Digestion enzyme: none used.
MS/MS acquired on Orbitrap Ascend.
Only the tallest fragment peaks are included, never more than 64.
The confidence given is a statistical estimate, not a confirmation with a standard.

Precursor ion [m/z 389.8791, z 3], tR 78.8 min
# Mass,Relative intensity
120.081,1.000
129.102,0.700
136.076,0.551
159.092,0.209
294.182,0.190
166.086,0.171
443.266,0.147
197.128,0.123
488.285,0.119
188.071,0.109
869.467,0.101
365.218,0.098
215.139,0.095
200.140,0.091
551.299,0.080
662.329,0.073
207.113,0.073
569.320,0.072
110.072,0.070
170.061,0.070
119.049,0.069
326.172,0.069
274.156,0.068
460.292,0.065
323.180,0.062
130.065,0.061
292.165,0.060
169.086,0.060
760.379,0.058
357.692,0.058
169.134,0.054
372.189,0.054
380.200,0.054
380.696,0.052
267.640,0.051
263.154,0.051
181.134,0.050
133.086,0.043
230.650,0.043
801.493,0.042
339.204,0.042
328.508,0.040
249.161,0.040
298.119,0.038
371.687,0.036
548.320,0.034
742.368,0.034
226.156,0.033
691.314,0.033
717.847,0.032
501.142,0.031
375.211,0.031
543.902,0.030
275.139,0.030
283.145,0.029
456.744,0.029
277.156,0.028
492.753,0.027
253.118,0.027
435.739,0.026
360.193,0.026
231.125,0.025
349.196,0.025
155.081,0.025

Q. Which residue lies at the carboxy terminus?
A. Phenylalanine [F].

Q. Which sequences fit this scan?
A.
  KYPVEWAKF, high

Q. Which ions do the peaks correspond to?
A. Imm-F 120.08; Imm-Y 136.08; Imm-W 159.09; y1 166.09; int(PV-CO) 169.13; int(PV) 197.13; int(AK) 200.14; y4-NH3++ 267.64; b2-H2O 274.16; b2-NH3 275.14; y2-NH3 277.16; b2 292.17; y2 294.18; int(PVE) 326.17; int(YPV) 360.19; y3 365.22; b3-NH3 372.19; a4 460.29; b4 488.29; y4 551.30; y5-H2O 662.33

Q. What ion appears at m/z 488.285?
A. The identity of the m/z 488.285 peak is b4: the first 4 residues (KYPV), charge 1+.

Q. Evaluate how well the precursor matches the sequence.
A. Compared with the calculated m/z (389.8781), the error amounts to +2.6 ppm.